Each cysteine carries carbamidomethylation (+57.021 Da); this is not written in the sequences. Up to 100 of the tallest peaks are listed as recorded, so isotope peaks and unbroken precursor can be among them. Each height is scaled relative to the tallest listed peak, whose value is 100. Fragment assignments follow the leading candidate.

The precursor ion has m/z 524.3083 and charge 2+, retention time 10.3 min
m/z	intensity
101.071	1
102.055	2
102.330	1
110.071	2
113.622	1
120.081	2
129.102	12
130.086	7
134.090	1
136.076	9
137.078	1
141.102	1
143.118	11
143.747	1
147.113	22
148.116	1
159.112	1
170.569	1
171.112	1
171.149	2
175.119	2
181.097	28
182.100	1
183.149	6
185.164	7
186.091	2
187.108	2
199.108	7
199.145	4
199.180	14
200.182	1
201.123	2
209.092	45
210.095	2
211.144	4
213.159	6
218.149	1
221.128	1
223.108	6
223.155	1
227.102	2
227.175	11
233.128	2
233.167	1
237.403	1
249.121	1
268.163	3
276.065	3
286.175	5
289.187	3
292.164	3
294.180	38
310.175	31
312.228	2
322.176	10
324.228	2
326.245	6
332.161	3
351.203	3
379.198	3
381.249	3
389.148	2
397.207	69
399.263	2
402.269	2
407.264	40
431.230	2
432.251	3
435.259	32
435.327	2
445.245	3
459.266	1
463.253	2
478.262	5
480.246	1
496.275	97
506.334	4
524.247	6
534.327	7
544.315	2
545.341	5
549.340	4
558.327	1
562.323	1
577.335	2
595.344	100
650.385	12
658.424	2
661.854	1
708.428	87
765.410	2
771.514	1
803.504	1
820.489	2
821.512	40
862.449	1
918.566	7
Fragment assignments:
mz,ion
147.113,y1
310.175,y2
397.207,y3
496.275,y4
595.344,y5
708.428,y6
821.512,y7
918.566,y8
227.102,b2
129.102,y1-H2O
130.086,y1-NH3
292.164,y2-H2O
379.198,y3-H2O
478.262,y4-H2O
577.335,y5-H2O
803.504,y7-H2O
209.092,b2-H2O
322.176,b3-H2O
435.259,b4-H2O
534.327,b5-H2O
102.055,a1
199.108,a2
159.112,internal-VS-CO
171.149,internal-VV-CO
183.149,internal-PI-CO
185.164,internal-LV-CO
187.108,internal-VS
199.145,internal-VV
199.180,internal-IL-CO
211.144,internal-PI
213.159,internal-LV
227.175,internal-IL
268.163,internal-VVS-H2O
286.175,internal-VVS
312.228,internal-LVV
324.228,internal-PIL
326.245,internal-ILV
136.076,immonium Y
137.078,immonium Y 13C
148.116,y1 13C
200.182,internal-IL-CO 13C
210.095,b2-H2O 13C
Proposed sequence: EPILVVSYK
Probability: 0.99
PTMs: none; Monoisotopic mass: 1046.6012 Da; Bond coverage: 8 of 8

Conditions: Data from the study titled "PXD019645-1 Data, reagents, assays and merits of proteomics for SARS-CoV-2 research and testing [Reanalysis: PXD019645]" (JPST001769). Cell line proteomes, likely fractionated for deep coverage and in part stable isotope labelled; LC-MS/MS on Orbitrap Fusion Lumos; reprocessed with MaxQuant. Digestion enzyme: trypsin. Spectra were acquired on Orbitrap Fusion Lumos.